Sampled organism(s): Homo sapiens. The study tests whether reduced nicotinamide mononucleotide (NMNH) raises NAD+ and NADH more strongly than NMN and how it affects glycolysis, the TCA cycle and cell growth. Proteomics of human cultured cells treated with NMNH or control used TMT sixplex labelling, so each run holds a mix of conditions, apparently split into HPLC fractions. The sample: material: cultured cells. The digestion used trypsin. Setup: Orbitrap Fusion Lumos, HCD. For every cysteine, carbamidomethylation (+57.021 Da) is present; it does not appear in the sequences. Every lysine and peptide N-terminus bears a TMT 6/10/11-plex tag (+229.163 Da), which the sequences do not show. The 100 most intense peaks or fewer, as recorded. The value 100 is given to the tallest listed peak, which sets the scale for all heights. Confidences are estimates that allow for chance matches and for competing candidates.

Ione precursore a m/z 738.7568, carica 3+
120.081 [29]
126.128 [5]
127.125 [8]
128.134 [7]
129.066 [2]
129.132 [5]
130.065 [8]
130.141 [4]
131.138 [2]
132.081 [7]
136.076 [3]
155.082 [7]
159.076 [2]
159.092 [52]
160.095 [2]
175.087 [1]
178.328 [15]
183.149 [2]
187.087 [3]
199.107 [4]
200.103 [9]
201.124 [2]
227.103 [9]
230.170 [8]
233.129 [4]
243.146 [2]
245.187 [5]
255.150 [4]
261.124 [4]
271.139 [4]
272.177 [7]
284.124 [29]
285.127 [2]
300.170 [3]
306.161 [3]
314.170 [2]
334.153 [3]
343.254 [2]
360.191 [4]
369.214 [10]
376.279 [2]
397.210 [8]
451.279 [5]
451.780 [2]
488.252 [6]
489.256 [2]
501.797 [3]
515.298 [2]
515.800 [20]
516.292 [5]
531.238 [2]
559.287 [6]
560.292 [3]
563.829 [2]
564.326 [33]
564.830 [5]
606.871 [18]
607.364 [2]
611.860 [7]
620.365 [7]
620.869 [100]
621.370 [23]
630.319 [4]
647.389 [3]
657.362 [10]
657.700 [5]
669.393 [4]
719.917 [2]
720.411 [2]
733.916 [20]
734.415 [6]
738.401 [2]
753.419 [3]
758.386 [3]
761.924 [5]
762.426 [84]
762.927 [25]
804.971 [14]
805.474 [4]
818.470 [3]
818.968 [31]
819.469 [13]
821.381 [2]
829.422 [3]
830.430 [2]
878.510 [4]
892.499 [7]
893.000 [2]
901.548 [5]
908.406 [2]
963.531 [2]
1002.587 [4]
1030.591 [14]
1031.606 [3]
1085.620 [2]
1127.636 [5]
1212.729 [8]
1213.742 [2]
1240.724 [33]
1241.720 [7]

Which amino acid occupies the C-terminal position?
Leucine or isoleucine, symbol L/I.

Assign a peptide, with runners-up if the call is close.
AKGGEEPLPEGLFWLL
How sure: high

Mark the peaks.
F immonium (120.081) | reporter ion (126.128) | reporter ion (127.125) | reporter ion (128.134) | reporter ion (129.132) | reporter ion (130.141) | reporter ion (131.138) | W immonium (159.092) | W immonium iso1 (160.095) | internal EP-CO (199.107) | internal EP (227.103) | intact tag (230.170) | y2 (245.187) | internal WL-CO (272.177) | internal PEG (284.124) | internal PEG iso1 (285.127) | internal WL (300.170) | internal FW-CO (306.161) | internal FW (334.153) | internal LPEG (397.210) | b5++ (451.279) | b5++ iso1 (451.780) | b6++ (515.800) | b7++ (564.326) | b7++ iso1 (564.830) | b8-H2O++ (611.860) | b8++ (620.869) | b8++ iso1 (621.370) | b9++ (669.393) | b10++ (733.916) | b10++ iso1 (734.415) | b11-H2O++ (753.419) | b11++ (762.426) | b11++ iso1 (762.927) | b12++ (818.968) | b12++ iso1 (819.469) | b13++ (892.499) | b13++ iso1 (893.000) | b5 (901.548) | b6 (1030.591) | b7 (1127.636) | a8 (1212.729) | a8 iso1 (1213.742) | b8 (1240.724) | b8 iso1 (1241.720)

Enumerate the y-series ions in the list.
y2.

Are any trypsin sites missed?
Yes, 1; the enzyme did not cut after K2.

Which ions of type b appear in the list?
b5, b6, b7, b8, b9, b10, b11, b12 and b13.

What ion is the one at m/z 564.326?
The signal at m/z 564.326 is annotated b7++: the first 7 residues (AKGGEEP), charge 2+.